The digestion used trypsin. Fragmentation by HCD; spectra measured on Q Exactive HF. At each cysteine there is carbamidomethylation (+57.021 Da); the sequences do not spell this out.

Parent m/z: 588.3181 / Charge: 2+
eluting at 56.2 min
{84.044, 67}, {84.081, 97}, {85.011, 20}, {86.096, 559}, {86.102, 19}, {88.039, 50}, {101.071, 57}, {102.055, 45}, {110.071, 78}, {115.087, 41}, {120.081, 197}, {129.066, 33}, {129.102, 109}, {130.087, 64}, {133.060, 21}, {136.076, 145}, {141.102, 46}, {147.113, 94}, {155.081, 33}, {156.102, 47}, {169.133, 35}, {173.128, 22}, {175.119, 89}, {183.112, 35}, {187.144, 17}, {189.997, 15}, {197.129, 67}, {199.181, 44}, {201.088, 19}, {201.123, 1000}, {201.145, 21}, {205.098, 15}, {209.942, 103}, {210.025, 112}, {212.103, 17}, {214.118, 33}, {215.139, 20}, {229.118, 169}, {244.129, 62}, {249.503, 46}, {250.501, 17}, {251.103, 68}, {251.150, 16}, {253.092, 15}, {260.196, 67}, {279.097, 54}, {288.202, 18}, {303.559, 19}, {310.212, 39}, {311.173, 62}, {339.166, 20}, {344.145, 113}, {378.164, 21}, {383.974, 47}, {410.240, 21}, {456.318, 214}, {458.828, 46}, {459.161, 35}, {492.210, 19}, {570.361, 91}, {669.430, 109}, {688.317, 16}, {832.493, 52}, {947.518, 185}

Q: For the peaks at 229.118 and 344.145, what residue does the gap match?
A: Observed 115.027, residue mass 115.027, matched to asparagine (N) with deamidation.

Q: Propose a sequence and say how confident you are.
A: DIN(deam)YVNPVIK
Posterior probability: 99%
Could also be: none in contention

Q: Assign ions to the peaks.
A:
147.113 → y1
260.196 → y2
456.318 → y4
570.361 → y5
669.430 → y6
832.493 → y7
947.518 → y8
229.118 → b2
344.145 → b3
129.102 → y1-H2O
130.087 → y1-NH3
88.039 → a1
201.123 → a2
169.133 → internal PV-CO
197.129 → internal PV
212.103 → internal NP
214.118 → internal VN
251.103 → internal N(deam)Y-CO
279.097 → internal N(deam)Y
310.212 → internal PVI
311.173 → internal VNP
378.164 → internal N(deam)YV
410.240 → internal VNPV
492.210 → internal N(deam)YVN
84.081 → K-NH3 immonium
86.096 → L/I immonium
136.076 → Y immonium

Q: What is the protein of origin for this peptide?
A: Complement C5 (C5, P01031), residues 1263 to 1272.

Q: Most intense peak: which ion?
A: m/z 201.123 is identified as a2, representing the first 2 residues (DI), charge 1+, minus CO.